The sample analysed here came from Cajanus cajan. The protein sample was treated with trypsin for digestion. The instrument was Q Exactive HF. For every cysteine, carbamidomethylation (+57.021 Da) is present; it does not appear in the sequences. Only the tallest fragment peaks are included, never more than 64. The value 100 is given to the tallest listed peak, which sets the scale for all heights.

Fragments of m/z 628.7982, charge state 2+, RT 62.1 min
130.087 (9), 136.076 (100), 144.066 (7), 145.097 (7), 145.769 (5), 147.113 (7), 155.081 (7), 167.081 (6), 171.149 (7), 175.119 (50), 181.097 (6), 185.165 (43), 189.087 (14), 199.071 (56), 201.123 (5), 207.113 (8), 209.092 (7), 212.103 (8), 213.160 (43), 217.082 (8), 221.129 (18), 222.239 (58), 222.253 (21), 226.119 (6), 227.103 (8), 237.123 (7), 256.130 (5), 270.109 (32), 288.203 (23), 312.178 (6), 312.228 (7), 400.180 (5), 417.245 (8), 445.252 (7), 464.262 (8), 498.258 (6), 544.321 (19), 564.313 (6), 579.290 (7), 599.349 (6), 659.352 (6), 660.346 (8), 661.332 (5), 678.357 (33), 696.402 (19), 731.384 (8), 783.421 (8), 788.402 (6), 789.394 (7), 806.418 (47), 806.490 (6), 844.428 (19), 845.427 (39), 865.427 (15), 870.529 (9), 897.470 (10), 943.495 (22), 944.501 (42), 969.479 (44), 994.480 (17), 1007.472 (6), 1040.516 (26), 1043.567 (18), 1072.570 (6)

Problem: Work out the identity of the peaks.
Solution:
| m/z | ion |
|---|---|
| 175.119 | y1 +R |
| 288.203 | y2 +L |
| 417.245 | y3 +E |
| 564.313 | y4 +F |
| 678.357 | y5 +N |
| 806.418 | y6 +Q |
| 969.479 | y7 +Y |
| 1040.516 | y8 +A |
| 217.082 | b2 +DT |
| 660.346 | y5-H2O |
| 661.332 | y5-NH3 |
| 788.402 | y6-H2O |
| 789.394 | y6-NH3 |
| 199.071 | b2-H2O |
| 270.109 | b3-H2O |
| 189.087 | a2 |
| 136.076 | immonium Y |

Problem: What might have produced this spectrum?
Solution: DTAYQNFELR [0.99]

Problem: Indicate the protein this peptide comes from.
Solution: Sucrose synthase (KK1_029972, A0A151S0L2), residues 225 to 234.

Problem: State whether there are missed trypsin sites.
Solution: No missed sites.